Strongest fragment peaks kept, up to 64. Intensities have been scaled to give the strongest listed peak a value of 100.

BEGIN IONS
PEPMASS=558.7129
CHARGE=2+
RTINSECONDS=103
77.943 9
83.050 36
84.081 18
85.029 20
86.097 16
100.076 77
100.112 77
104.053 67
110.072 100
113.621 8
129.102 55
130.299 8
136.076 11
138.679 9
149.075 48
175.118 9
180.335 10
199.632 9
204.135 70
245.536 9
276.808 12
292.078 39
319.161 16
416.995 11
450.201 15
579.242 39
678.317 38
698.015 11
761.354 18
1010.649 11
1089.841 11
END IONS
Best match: MC[+57.0215]M[+15.9949]VEMDGK, 0.98
Modified residues: carbamidomethylation on C2 and oxidation on M3 | Elemental formula: C42H73N11O16S4 | Calculated monoisotopic mass: 1115.4120 Da | Precursor mass error: -0.6 ppm | Precursor neutral mass: 1115.411 Da | Order taken from the database: M1-C2, G8-K9
Peak labels: 84.081 [imm(K-NH3)] | 104.053 [imm(M)] | 129.102 [y1-H2O] | 204.135 [y2] | 292.078 [b2] | 319.161 [y3] | 450.201 [y4] | 579.242 [y5] | 678.317 [y6] | 761.354 [y7-CH4SO]

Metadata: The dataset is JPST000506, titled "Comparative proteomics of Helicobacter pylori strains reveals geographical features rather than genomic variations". Sample conditions: organism: Helicobacter pylori. For digestion, trypsin was used.